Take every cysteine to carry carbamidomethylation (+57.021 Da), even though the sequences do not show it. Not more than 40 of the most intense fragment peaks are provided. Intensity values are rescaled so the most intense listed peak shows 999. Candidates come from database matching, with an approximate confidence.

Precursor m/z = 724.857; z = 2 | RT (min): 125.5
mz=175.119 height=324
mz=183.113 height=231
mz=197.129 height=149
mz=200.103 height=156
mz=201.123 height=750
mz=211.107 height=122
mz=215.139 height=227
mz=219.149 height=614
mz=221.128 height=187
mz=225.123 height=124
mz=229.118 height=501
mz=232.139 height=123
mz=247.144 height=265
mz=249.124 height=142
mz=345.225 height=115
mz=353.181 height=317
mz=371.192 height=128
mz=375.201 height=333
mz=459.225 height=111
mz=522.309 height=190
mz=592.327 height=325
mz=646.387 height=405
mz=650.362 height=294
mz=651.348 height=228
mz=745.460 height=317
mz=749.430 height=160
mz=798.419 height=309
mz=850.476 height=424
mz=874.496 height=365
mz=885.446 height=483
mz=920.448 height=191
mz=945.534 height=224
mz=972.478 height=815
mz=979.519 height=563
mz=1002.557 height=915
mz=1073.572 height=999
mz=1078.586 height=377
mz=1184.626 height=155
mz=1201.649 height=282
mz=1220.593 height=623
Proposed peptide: EVFTSSFEYAIR, 99%
PTMs: none | Calculated mass: 1447.6983 Da | Bond coverage: 7 of 11 | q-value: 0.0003 | From protein: ABC transporter (HlyB subfamily) (abcT5, O67184) | Protein positions: 98-109 | Residues the ladder does not order: E1-V2, F3-T4, Y9-I11
Ion assignments: y8+ = 972.478 | a2+ = 201.123 | y10+ = 1220.593 | b2+ = 229.118 | y7+ = 885.446 | y1+ = 175.119 | y6+ = 798.419 | y5+ = 651.348 | y4+ = 522.309 | b2-H2O+ = 211.107 | b4-H2O+ = 459.225
Likely also present: FVQAGAEVSTLLGR, 2+, precursor 724.40. Ions: y2+ = 232.139 | b2+ = 247.144 | y3+ = 345.225 | b3+ = 375.201 | y6+ = 646.387 | y7+ = 745.460 | y8+ = 874.496 | y9+ = 945.534 | y10+ = 1002.557 | y12+ = 1201.649

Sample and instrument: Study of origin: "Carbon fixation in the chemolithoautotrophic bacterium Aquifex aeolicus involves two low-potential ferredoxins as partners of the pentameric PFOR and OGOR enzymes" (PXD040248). Taxon: Aquifex aeolicus. Experimental condition: strain: VF5; material: cells; medium: SME mineral medium with thiosulfate under H2/CO2; time: late exponential phase; extract: total protein extract (5% SDS), S-Trap digestion. Digestion enzyme: trypsin. The mass spectrometer used was Q Exactive, with HCD as the fragmentation method.